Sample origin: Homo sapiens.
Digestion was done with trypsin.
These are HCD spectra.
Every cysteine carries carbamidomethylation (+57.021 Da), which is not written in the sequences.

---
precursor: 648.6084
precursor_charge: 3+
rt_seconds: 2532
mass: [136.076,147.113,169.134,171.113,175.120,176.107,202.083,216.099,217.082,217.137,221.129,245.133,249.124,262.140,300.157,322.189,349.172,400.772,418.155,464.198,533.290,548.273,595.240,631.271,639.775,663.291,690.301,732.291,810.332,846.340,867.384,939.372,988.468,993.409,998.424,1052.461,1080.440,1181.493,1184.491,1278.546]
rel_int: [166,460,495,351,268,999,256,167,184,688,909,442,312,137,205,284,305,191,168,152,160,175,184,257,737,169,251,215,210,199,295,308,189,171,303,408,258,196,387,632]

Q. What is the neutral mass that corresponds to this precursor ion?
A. The neutral mass is 1942.803 Da, from (m/z − 1.00728) × 3.

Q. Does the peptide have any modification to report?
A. No modification to report.

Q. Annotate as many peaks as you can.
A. 147.113 [y1 +K], 262.140 [y2 +D], 349.172 [y3 +S], 464.198 [y4 +D], 595.240 [y5 +M], 732.291 [y6 +H], 846.340 [y7 +N], 993.409 [y8 +F], 1080.440 [y9 +S], 1181.493 [y10 +T], 1278.546 [y11 +P], 639.775 [y11++], 690.301 [y12++ +T], 249.124 [b2 +FT], 631.271 [y11-NH3++], 221.129 [a2], 202.083 [internal-NS], 216.099 [internal-TN], 217.082 [internal-DT], 300.157 [internal-TPT], 418.155 [internal-TNSD]

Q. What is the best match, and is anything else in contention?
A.
1. FTNSDTPTSFNHMDSDK [very high]

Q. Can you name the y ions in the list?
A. y1, y2, y3, y4, y5, y6, y7, y8, y9, y10, y11 and y12.